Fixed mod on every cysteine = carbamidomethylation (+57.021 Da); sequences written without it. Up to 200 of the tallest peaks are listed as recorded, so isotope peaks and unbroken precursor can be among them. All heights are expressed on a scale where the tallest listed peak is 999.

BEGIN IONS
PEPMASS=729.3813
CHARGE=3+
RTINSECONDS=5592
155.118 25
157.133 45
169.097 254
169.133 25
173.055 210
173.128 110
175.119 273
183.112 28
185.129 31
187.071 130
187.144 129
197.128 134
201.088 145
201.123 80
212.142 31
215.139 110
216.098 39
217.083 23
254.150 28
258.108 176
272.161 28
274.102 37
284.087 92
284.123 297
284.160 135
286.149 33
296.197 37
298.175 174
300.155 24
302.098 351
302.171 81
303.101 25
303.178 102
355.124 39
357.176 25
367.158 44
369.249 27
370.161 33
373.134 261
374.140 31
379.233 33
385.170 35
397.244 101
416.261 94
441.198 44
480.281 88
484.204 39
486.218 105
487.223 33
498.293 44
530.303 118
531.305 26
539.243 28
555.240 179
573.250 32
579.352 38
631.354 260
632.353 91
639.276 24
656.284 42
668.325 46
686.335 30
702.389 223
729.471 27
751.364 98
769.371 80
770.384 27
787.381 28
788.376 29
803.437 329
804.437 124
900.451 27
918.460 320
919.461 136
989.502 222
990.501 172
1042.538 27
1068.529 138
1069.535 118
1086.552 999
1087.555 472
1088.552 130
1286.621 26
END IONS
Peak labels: 175.119 y1; 303.178 y2; 416.261 y3; 530.303 y4; 631.354 y5; 702.389 y6; 803.437 y7; 918.460 y8; 989.502 y9; 1086.552 y10; 173.055 b2; 302.098 b3; 373.134 b4; 486.218 b5; 573.250 b6; 686.335 b7; 787.381 b8; 286.149 y2-17; 284.087 b3-18; 355.124 b4-18; 555.240 b6-18; 668.325 b7-18; 769.371 b8-18; 274.102 a3; 157.133 internal AL-28; 169.097 internal PA; 169.133 internal VP-28; 173.128 internal LS-28; 183.112 internal LS-18; 185.129 internal AL; 187.071 internal GE; 187.144 internal LT-28; 197.128 internal VP; 201.088 internal EA; 201.123 internal LS; 215.139 internal LT; 216.098 internal TN; 217.083 internal DT; 254.150 internal ALS-18; 258.108 internal GEA; 272.161 internal ALS; 284.123 internal PAD; 284.160 internal SLT-18; 298.175 internal TVP; 302.171 internal SLT; 385.170 internal PADT; 303.101 b3 iso1; 374.140 b4 iso1; 487.223 b5 iso1; 531.305 y4 iso1; 632.353 y5 iso1; 804.437 y7 iso1; 919.461 y8 iso1; 990.501 y9 iso1; 1087.555 y10 iso1; 1088.552 y10 iso2
Proposed peptide: DGEALSLTITVPADTATNIQR
Confidence: almost certain
Competing matches: -
Mods: none
Calculated mass: 2185.1226 Da
Share of listed intensity explained: 86%
Cleavages seen: 17 of 20
Measured neutral mass: 2185.122 Da
Order taken from the database: D1-G2, I9-V11

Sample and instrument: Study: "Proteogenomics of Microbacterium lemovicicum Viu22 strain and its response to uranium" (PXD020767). Sample: Microbacterium sp. LEw-1055. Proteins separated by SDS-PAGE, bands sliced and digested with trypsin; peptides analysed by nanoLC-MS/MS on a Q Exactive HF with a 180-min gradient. The sample: strain: Viu22. The enzyme used for digestion was trypsin. Measured on Q Exactive HF.